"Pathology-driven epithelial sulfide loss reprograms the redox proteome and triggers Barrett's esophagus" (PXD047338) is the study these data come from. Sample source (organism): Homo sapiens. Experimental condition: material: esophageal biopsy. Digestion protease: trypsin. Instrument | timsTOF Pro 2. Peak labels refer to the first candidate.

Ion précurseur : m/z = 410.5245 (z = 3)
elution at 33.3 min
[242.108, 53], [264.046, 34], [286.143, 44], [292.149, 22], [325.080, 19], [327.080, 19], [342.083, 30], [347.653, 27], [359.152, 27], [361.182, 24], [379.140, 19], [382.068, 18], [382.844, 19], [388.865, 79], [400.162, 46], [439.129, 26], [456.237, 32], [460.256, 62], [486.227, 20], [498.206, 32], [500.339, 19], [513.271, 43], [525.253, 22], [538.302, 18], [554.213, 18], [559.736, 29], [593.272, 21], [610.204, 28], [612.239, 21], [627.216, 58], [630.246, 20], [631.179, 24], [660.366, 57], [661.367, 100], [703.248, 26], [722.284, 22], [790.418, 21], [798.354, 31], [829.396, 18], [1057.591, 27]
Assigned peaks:
y4: 460.26
y6: 660.37
y8^2: 456.24
Peptide matches:
1. [+42.0106]-M[+15.9949]ENHSIEGVR - 0.90
Modifications: acetylation on the N-terminus and oxidation on M1
Theoretical neutral mass: 1228.5506 Da
Stretches of unproven order: M1-E2, N3-H4, S5-I6, E7-R10